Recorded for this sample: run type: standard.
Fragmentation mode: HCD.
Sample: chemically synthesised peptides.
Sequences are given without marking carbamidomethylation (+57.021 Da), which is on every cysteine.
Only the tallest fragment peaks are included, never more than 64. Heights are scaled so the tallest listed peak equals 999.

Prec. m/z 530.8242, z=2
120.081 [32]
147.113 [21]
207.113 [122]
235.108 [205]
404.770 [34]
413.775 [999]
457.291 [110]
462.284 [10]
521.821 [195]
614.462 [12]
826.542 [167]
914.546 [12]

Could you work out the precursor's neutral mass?
The calculation (m/z − 1.00728) × 2 returns 1059.634 Da.

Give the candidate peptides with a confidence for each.
FSPDLKLLK (99%)

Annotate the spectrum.
imm. F 120.08 | y1 147.11 | a2 207.11 | b2 235.11 | y7-H2O^2 404.77 | y7^2 413.78 | y8^2 457.29 | precursor-H2O^2 521.82 | y5 614.46 | y7 826.54 | b8 914.55

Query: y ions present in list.
y1, y5, y7 and y8.